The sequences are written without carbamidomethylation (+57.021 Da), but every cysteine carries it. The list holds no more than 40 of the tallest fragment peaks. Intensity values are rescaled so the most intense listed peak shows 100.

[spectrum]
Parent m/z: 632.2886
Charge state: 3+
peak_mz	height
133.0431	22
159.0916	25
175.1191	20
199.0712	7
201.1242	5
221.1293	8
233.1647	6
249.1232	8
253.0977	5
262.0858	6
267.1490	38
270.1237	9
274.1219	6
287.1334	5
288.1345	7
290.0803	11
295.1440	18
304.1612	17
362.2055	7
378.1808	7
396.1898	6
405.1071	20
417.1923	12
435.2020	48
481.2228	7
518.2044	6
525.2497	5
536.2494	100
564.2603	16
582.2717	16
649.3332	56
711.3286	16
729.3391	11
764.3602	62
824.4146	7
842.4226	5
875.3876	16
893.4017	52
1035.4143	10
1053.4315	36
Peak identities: y1 +R at 175.12, y2 +E at 304.16, y3 +M at 435.20, y4 +T at 536.25, y5 +L at 649.33, y6 +D at 764.36, y7 +E at 893.40, y8 +C at 1053.43, b2 +FF at 295.14, b3 +W at 481.22, b4 +T at 582.27, b5 +F at 729.34, b6 +L at 842.42, y2-NH3 at 287.13, y3-H2O at 417.19, y7-H2O at 875.39, y8-H2O at 1035.41, b4-H2O at 564.26, b5-H2O at 711.33, b6-H2O at 824.41, a2 at 267.15, int. TF-CO at 221.13, int. TF at 249.12, int. CE-CO at 262.09, int. WT-H2O at 270.12, int. LC at 274.12, int. WT at 288.13, int. CE at 290.08, int. TFL at 362.21, int. CED at 405.11, immonium C(cam) at 133.04, immonium W at 159.09
ID: FFWTFLCEDLTMER
Reliability: high, 99%
Other possibilities: none found
Elemental formula: C88H123N19O24S2; Monoisotopic mass: 1893.8430 Da; Share of listed intensity explained: 94%; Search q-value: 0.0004; Taxon: Nematostella vectensis; Precursor neutral mass: 1893.844 Da

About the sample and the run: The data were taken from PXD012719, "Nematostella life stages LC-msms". Species of origin: Nematostella vectensis. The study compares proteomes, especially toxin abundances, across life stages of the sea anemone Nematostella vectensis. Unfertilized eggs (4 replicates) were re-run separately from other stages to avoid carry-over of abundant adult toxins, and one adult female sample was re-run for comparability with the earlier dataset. The enzyme used for digestion was trypsin. The mass spectrometer used for acquisition was Q Exactive. Note that fragments of known charge are reported as if singly charged.